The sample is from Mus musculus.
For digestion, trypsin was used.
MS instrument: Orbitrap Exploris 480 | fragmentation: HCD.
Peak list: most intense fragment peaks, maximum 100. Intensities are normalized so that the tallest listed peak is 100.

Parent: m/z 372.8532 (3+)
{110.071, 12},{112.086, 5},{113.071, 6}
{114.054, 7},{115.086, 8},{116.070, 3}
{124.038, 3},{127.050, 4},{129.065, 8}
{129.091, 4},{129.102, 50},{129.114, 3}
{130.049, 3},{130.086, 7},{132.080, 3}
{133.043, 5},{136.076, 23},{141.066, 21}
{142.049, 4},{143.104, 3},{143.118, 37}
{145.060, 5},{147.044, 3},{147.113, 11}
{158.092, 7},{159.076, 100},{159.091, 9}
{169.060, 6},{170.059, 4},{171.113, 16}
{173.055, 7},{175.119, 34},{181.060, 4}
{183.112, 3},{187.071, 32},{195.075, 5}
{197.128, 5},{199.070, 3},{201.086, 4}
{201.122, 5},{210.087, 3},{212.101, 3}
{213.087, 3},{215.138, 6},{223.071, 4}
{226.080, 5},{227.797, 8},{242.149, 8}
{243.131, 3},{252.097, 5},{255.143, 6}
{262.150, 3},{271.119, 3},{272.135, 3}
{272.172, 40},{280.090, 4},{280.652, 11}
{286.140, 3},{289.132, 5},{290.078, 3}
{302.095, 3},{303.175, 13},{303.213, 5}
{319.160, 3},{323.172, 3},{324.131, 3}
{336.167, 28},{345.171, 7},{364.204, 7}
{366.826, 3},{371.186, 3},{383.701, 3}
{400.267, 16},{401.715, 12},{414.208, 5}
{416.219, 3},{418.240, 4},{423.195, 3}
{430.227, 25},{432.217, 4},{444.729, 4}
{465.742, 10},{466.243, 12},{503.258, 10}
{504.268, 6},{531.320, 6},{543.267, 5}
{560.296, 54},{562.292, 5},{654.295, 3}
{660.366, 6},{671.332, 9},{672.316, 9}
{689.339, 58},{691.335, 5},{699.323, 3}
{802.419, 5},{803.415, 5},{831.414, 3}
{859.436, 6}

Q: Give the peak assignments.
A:
112.086	immonium R-17
129.065	int. AG
129.114	immonium R
133.043	immonium C(cam)
143.118	int. GL-28
158.092	y1-17
159.076	a2
169.060	b2-18
171.113	int. GL
175.119	y1
187.071	b2
242.149	int. AGL
255.143	y2-17
272.172	y2
280.652	y4^2+
289.132	int. C(+57.02)K
290.078	int. EC(+57.02)
336.167	y5-18^2+
345.171	y5^2+
400.267	y3
401.715	y6^2+
423.195	b8^2+
430.227	y7^2+
465.742	y8^2+
466.243	y8^2+ iso1
543.267	y4-17
560.296	y4
671.332	y5-18
672.316	y5-17
689.339	y5
802.419	y6

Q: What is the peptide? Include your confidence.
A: DAAGLEC(+57.02)KPR 99%